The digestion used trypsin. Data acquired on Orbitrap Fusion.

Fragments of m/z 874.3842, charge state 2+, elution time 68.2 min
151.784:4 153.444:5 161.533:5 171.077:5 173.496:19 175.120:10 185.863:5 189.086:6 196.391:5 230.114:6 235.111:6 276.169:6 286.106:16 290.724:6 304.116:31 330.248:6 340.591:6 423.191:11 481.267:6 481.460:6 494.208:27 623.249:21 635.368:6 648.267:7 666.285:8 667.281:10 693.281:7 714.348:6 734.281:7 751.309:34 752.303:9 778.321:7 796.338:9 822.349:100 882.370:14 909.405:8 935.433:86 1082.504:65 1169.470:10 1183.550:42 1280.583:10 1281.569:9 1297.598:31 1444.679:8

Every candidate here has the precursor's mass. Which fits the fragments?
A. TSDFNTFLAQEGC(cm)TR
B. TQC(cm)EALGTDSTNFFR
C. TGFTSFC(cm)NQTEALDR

A, peptide TSDFNTFLAQEGC(cm)TR. In terms of matched b and y ions, the counts are 14 for A, 2 for B and 1 for C.

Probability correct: 99%
Assignments: 175.120 [y1 +R], 276.169 [y2 +T], 494.208 [y4 +GC(cm)], 623.249 [y5 +E], 751.309 [y6 +Q], 822.349 [y7 +A], 935.433 [y8 +L], 1082.504 [y9 +F], 1183.550 [y10 +T], 1297.598 [y11 +N], 1444.679 [y12 +F], 189.086 [b2 +TS], 304.116 [b3 +D], 666.285 [b6 +FNT], 734.281 [y6-NH3], 1280.583 [y11-NH3], 171.077 [b2-H2O], 286.106 [b3-H2O], 648.267 [b6-H2O], 909.405 [b8-NH3]